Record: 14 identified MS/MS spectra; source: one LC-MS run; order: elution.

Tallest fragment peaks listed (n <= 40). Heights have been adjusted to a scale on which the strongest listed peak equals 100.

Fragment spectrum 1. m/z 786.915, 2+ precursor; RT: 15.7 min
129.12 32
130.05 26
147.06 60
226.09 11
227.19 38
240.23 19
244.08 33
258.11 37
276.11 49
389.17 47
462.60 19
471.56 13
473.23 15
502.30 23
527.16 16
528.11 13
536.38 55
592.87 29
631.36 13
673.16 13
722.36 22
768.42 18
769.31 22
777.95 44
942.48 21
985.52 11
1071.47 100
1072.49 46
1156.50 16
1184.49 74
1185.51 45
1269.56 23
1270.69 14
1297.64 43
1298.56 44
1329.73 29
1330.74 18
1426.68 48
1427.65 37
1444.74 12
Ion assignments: 147.06 is y1, 276.11 is y2, 389.17 is y3, 502.30 is y4, 631.36 is y5, 1329.73 is y12, 244.08 is b2, 942.48 is b9, 1071.47 is b10, 536.38 is b10++, 1184.49 is b11, 592.87 is b11++, 1297.64 is b12, 1426.68 is b13, 129.12 is y1-H2O, 258.11 is y2-H2O, 226.09 is b2-H2O, 777.95 is precursor-H2O++, 1072.49 is b10 isotope, 1185.51 is b11 isotope, 1298.56 is b12 isotope, 1330.74 is y12 isotope, 1427.65 is b13 isotope
Proposed peptide: SRPINSGTEEILEK - 0.90
Molecular formula: C66H113N19O25
Calculated monoisotopic mass: 1571.8155 Da
Bond coverage: 6 of 13
Order taken from the database: S1-R2, P3-E9

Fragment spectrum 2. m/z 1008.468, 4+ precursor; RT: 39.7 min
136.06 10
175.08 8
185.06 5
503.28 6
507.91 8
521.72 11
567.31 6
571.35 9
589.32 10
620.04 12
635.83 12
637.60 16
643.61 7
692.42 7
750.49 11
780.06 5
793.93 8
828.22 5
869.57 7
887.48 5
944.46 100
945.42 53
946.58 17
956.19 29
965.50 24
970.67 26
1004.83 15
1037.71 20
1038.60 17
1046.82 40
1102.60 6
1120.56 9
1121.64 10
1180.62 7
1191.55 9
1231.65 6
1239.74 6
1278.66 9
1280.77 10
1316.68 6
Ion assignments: 503.28 is y4, 1120.56 is y10, 1191.55 is y11, 1278.66 is y12, 970.67 is y19++, 521.72 is b8++, 571.35 is b9++, 635.83 is b10++, 692.42 is b11++, 1046.82 is b17++, 1239.74 is b21++, 887.48 is b7-H2O, 136.06 is Imm-Y
Proposed peptide: ESREQFQHVELDSNQTYPSTTTSSSASSTNIDDLKK - 0.90
Molecular formula: C167H264N48O68
Calculated monoisotopic mass: 4029.8676 Da
Bond coverage: 10 of 35
Protein: Cytoskeleton-associated protein 5-A (ckap5-a, Q9PT63)
Location: 2020-2055
Order taken from the database: E1-H8, D12-Y17, P18-T21, T22-S24, S27-D32, D33-K36

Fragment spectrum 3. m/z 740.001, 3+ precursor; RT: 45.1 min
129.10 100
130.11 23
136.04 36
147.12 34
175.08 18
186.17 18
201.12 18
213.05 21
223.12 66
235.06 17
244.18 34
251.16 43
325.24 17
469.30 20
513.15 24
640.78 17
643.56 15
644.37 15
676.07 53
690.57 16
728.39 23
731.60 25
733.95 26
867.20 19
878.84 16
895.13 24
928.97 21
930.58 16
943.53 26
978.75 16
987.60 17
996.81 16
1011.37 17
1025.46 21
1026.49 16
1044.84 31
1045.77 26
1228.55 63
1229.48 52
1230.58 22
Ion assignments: 147.12 is y1, 867.20 is y7, 1025.46 is y9, 513.15 is y9++, 676.07 is y12++, 878.84 is y15++, 235.06 is b2, 640.78 is b11++, 129.10 is y1-H2O, 201.12 is y2-NH3, 733.95 is precursor-H2O+++, 1026.49 is y9 isotope
Proposed peptide: FSVEEEFPDLSAHNNHM[+15.9949]AK - 0.90
Molecular formula: C96H140N26O33S
Calculated monoisotopic mass: 2216.9797 Da
Bond coverage: 7 of 18
Order taken from the database: F1-S2, V3-E4, E5-F7, P8-L10, H13-A18

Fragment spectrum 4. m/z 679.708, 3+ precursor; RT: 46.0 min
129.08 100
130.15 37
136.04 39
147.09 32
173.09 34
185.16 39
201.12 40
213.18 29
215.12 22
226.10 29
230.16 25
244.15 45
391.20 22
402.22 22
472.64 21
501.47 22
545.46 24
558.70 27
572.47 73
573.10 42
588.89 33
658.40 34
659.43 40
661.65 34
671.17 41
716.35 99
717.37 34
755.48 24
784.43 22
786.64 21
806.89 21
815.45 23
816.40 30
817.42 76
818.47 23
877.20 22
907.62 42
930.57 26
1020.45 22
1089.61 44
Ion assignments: 402.22 is y3, 501.47 is y4, 659.43 is y6, 716.35 is y7, 817.42 is y8, 930.57 is y9, 213.18 is b2, 907.62 is b9, 1020.45 is b10, 661.65 is b13++, 1089.61 is b11-H2O, 545.46 is b11-H2O++, 185.16 is a2, 717.37 is y7 isotope
Proposed peptide: LVANHVASDISLTGGTVVQR - 0.99
Molecular formula: C87H149N27O29
Calculated monoisotopic mass: 2036.1015 Da
Bond coverage: 9 of 19
Order taken from the database: L1-V2, A3-D9, G15-T16, V18-R20

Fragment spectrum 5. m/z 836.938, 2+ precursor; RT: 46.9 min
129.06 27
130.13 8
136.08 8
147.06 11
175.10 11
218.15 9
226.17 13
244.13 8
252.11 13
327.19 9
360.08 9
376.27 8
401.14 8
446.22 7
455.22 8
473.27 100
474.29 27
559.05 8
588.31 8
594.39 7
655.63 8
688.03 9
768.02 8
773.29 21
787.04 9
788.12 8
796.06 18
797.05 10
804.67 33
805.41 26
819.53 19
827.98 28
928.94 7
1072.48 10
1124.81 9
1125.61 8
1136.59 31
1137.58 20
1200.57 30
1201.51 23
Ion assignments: 147.06 is y1, 218.15 is y2, 376.27 is y4, 473.27 is y5, 588.31 is y6, 655.63 is b6, 1200.57 is b11, 455.22 is y5-H2O, 129.06 is a1 or y1-H2O, 827.98 is precursor-H2O++, 474.29 is y5 isotope, 1201.51 is b11 isotope
Proposed peptide: RGDVNLLM[+15.9949]LGDPGTAK - 0.90
Molecular formula: C70H121N21O24S
Calculated monoisotopic mass: 1671.8614 Da
Bond coverage: 6 of 15
Order taken from the database: R1-L6, L7-G10, G13-T14

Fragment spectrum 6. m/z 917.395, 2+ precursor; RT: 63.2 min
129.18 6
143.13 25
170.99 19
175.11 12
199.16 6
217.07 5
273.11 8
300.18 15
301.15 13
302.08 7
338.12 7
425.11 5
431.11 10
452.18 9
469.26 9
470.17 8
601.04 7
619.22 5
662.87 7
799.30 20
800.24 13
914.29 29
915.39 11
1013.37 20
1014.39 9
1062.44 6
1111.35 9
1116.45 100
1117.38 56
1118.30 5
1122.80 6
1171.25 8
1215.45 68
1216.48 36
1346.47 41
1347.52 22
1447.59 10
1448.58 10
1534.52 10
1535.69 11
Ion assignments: 175.11 is y1, 469.26 is y3, 799.30 is y6, 914.29 is y7, 1013.37 is y8, 1116.45 is y9, 1215.45 is y10, 1346.47 is y11, 1447.59 is y12, 1534.52 is y13, 170.99 is b2, 300.18 is b3, 619.22 is b6, 452.18 is y3-NH3, 143.13 is a2, 800.24 is y6 isotope, 915.39 is y7 isotope, 1014.39 is y8 isotope, 1117.38 is y9 isotope, 1216.48 is y10 isotope, 1448.58 is y12 isotope, 1535.69 is y13 isotope
Proposed peptide: GLESTMVCVDNSEYMR - 0.99
Molecular formula: C74H120N20O28S3
Calculated monoisotopic mass: 1832.7743 Da
Bond coverage: 11 of 15
Order taken from the database: G1-L2, N11-E13, Y14-M15

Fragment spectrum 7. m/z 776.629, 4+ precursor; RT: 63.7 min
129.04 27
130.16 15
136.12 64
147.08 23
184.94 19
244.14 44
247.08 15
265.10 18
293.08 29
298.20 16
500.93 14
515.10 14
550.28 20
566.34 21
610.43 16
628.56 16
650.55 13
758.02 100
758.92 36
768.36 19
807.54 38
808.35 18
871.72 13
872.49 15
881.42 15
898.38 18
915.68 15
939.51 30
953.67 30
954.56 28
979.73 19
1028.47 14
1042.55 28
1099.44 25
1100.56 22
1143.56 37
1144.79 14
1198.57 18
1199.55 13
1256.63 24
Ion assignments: 147.08 is y1, 610.43 is y5, 898.38 is y8, 758.02 is y13++, 807.54 is y14++, 953.67 is y16++, 881.42 is b9, 1028.47 is b10, 1099.44 is b11, 550.28 is b11++, 1198.57 is b12, 129.04 is b2 or y1-H2O, 871.72 is y15++ or y23-H2O+++, 136.12 is Imm-Y, 1100.56 is b11 isotope, 1199.55 is b12 isotope
Proposed peptide: AGQDTHTIGFAVYEVPDEFKGCQNVHLK - 0.90
Molecular formula: C138H207N37O43S
Calculated monoisotopic mass: 3102.4869 Da
Bond coverage: 9 of 27
Protein: Calpain-1 catalytic subunit (capn11.L, Q6PAF2)
Location: 425-452
Order taken from the database: A1-G9, Y13-E14, P16-K20, G21-Q23, N24-L27

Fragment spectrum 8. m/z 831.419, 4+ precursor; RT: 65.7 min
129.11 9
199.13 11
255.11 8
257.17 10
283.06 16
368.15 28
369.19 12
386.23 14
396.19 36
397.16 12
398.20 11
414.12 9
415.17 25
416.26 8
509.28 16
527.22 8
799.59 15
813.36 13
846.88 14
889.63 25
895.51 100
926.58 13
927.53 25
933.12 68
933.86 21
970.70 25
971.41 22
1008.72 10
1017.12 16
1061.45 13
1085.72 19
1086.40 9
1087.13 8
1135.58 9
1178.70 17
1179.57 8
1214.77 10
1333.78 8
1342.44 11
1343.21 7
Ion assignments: 415.17 is y4, 813.36 is y7, 926.58 is y8, 1017.12 is y17++, 1085.72 is y18++, 1178.70 is y19++, 1342.44 is y23++, 895.51 is y23+++, 933.12 is y24+++, 970.70 is y25+++, 414.12 is b5, 527.22 is b6, 129.11 is y1-H2O, 283.06 is b4-H2O, 396.19 is b5-H2O, 509.28 is b6-H2O, 255.11 is b6-H2O++, 1135.58 is b12-H2O, 386.23 is a5, 397.16 is b5-H2O isotope, 416.26 is y4 isotope
Proposed peptide: EGGGLLIGAQAWHWSYSNKQNVLHNFPGNK - 0.90
Molecular formula: C151H220N44O42
Calculated monoisotopic mass: 3321.6432 Da
Bond coverage: 9 of 29
Protein: TRPM8 channel-associated factor homolog (LOC108711268, A0A1L8GZZ1)
Location: 143-172
Order taken from the database: E1-L5, G8-A11, W14-V22, H24-F26, P27-K30

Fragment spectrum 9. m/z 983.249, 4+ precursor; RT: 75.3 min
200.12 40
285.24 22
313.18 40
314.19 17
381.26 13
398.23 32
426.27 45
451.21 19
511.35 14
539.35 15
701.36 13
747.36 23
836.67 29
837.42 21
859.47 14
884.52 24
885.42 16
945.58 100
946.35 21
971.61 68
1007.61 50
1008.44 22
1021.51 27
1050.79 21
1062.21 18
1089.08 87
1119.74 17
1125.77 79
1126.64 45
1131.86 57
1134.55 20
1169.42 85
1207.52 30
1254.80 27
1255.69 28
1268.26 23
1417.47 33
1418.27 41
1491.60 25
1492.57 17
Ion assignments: 747.36 is y6, 884.52 is y7, 1125.77 is y9, 1254.80 is y22++, 1417.47 is y25++, 945.58 is y25+++, 1007.61 is y27+++, 1268.26 is y34+++, 200.12 is b3, 313.18 is b4, 426.27 is b5, 539.35 is b6, 1169.42 is b23++, 285.24 is a4, 398.23 is a5, 511.35 is a6, 885.42 is y7 isotope, 1126.64 is y9 isotope
Proposed peptide: GAALLLQDEGEPIDTREPLSSSGPNEQQIHLQSMLR - 0.90
Molecular formula: C166H273N49O59S
Calculated monoisotopic mass: 3928.9589 Da
Bond coverage: 12 of 35
Order taken from the database: G1-A2, Q7-E9, G10-E11, P12-D14, T15-G23, P24-Q27, Q28-I29, L31-R36

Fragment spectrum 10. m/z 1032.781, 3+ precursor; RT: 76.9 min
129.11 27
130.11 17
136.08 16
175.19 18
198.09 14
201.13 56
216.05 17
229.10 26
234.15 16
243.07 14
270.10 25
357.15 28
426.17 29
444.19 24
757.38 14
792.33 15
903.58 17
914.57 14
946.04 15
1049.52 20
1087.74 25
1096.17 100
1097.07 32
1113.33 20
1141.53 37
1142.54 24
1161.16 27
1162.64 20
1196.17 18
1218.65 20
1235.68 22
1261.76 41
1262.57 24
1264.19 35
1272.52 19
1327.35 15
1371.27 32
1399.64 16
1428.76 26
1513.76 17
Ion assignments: 234.15 is y2, 1399.64 is y12, 1096.17 is y19++, 1261.76 is y22++, 1327.35 is y23++, 229.10 is b2, 357.15 is b3, 444.19 is b4, 1264.19 is b22++, 129.11 is y1-H2O, 216.05 is y2-H2O, 426.17 is b4-H2O, 201.13 is a2, 136.08 is Imm-Y
Proposed peptide: DLQSMSDEPGDFFDIKEESNENTAYSK - 0.90
Molecular formula: C131H194N32O53S
Calculated monoisotopic mass: 3095.3190 Da
Bond coverage: 8 of 26
Protein: Protein phosphatase 1 regulatory subunit 19 (uri1.L, A0A1L8GL91)
Location: 133-159
Order taken from the database: D1-L2, S6-E8, P9-I15, K16-N22, T23-Y25, S26-K27

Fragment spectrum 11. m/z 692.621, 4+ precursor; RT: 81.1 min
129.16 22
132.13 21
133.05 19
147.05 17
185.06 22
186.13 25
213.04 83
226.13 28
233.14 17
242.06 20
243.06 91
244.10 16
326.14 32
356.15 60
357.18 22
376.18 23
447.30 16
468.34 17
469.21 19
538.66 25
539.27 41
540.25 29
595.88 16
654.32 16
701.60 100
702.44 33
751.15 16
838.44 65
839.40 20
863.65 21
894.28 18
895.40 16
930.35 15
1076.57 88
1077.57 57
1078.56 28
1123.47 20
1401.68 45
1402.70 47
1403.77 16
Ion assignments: 147.05 is y1, 1076.57 is y9, 1401.68 is y12, 701.60 is y12++, 751.15 is y13++, 243.06 is b2, 356.15 is b3, 469.21 is b4, 654.32 is b6, 930.35 is b18++, 129.16 is y1-H2O, 539.27 is y14+++ or y9++, 1077.57 is y9 isotope, 1402.70 is y12 isotope
Proposed peptide: NQIIANNGSIQNVPDIPADLKELYK - 0.90
Molecular formula: C122H199N33O40
Calculated monoisotopic mass: 2766.4552 Da
Bond coverage: 9 of 24
Order taken from the database: N1-Q2, A5-N6, N7-N12, P14-I16, P17-A18, D19-Y24

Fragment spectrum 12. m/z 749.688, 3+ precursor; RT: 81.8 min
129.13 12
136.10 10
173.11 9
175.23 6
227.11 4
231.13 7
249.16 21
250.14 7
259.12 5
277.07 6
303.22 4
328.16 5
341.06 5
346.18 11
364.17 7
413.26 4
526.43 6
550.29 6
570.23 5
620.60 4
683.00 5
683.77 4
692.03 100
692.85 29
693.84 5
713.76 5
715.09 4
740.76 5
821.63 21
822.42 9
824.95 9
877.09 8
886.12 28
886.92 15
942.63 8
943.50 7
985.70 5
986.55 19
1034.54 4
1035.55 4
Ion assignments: 175.23 is y1, 526.43 is y9++, 692.03 is y12++, 821.63 is y15++, 886.12 is y16++, 942.63 is y17++, 277.07 is b2, 364.17 is b3, 1034.54 is y9-NH3, 683.00 is y12-H2O++, 877.09 is y16-H2O++, 259.12 is b2-H2O, 346.18 is b3-H2O, 249.16 is a2
Proposed peptide: EFSIESGDPFSPFAFSNGRR - 0.90
Molecular formula: C101H143N27O32
Calculated monoisotopic mass: 2246.0392 Da
Bond coverage: 7 of 19
Protein: Methylcrotonoyl-CoA carboxylase subunit alpha, mitochondrial (mccc1.S, Q6GMB7)
Location: 519-538
Order taken from the database: E1-F2, S6-D8, P9-S11, P12-R19

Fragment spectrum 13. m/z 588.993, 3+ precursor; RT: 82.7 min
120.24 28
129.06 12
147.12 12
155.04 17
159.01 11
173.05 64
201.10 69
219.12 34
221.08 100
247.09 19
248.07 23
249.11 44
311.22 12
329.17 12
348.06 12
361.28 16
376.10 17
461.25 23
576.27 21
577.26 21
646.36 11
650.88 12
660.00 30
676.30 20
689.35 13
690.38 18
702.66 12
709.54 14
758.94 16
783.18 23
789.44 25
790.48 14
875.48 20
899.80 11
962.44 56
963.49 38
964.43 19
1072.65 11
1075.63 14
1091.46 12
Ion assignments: 461.25 is y4, 576.27 is y5, 689.35 is y6, 875.48 is y7, 962.44 is y8, 1075.63 is y9, 702.66 is y12++, 758.94 is y13++, 249.11 is b2, 690.38 is b6, 221.08 is a2, 159.01 is Imm-W, 963.49 is y8 isotope
Proposed peptide: TFILNTISWLDTGKR - 0.99
Molecular formula: C81H129N21O23
Calculated monoisotopic mass: 1763.9570 Da
Bond coverage: 8 of 14
Protein: TRPM8 channel-associated factor homolog (LOC108711268, A0A1L8GZZ1)
Location: 279-293
Order taken from the database: T1-F2, L4-T6, T12-R15

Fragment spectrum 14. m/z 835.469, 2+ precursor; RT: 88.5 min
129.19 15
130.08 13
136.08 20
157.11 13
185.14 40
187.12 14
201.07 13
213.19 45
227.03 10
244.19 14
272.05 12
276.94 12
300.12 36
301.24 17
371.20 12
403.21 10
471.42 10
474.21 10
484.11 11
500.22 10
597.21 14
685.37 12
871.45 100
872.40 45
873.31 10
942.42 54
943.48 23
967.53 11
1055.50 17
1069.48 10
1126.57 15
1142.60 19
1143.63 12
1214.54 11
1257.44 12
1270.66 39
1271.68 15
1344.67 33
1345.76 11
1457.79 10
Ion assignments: 871.45 is y8, 942.42 is y9, 1055.50 is y10, 1142.60 is y11, 1257.44 is y12, 1344.67 is y13, 1457.79 is y14, 213.19 is b2, 967.53 is b10, 157.11 is y1-H2O, 685.37 is y6-H2O, 597.21 is b6-H2O, 185.14 is a2, 500.22 is a5, 872.40 is y8 isotope, 943.48 is y9 isotope, 1143.63 is y11 isotope, 1345.76 is y13 isotope
Proposed peptide: VLISDSLAPACAQILR - 0.99
Molecular formula: C73H128N20O22S
Calculated monoisotopic mass: 1668.9233 Da
Bond coverage: 8 of 15
Order taken from the database: V1-L2, P9-A10, C11-R16

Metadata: The sample comes from Xenopus laevis. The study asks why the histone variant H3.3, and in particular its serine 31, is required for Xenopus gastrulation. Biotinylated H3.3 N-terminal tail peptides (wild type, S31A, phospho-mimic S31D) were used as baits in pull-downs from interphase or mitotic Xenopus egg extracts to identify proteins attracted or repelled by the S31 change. Sample conditions: material: egg extract; extract: biotinylated H3.3 N-terminal tail peptide pull-down, streptavidin beads. Cleavage enzyme: trypsin. Tandem mass spectra were obtained on Orbitrap Fusion by means of HCD fragmentation. Low-resolution MS/MS; allow 0.5 m/z on fragment masses.